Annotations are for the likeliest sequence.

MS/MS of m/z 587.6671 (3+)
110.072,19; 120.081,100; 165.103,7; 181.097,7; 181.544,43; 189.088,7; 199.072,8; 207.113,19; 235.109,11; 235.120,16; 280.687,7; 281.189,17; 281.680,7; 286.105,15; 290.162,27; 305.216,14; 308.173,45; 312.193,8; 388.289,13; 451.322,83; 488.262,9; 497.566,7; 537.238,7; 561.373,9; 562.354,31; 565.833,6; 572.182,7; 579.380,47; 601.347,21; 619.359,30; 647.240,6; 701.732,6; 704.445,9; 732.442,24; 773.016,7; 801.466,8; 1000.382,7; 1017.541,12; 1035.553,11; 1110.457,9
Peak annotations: 451.322 -> y1; 579.380 -> y2; 308.173 -> b3; 619.359 -> b6; 732.442 -> b7; 1035.553 -> b10; 561.373 -> y2-H2O; 562.354 -> y2-NH3; 281.680 -> y2-NH3²⁺; 290.162 -> b3-H2O; 488.262 -> b5-H2O; 601.347 -> b6-H2O; 801.466 -> b8-H2O; 1017.541 -> b10-H2O; 704.445 -> a7; 207.113 -> internal SF-CO; 235.109 -> internal SF; 235.120 -> internal HP; 312.193 -> internal PTI; 110.072 -> imm(H); 120.081 -> imm(F); 305.216 -> tag ion
First choice: GIHPTIISESFQK[+304.2071] (99%)
PTMs: a TMTpro tag on K13; Share of listed intensity explained: 75%; Protein match: T-complex protein 1 subunit delta (Cct4, P80315); Position in protein: 127-139; Residues the ladder does not order: G1-H3, P4-I6, S8-S10

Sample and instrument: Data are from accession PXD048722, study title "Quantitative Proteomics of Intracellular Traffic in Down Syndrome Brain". The sample comes from Mus musculus. Digest: trypsin. Spectra were acquired on Orbitrap Fusion.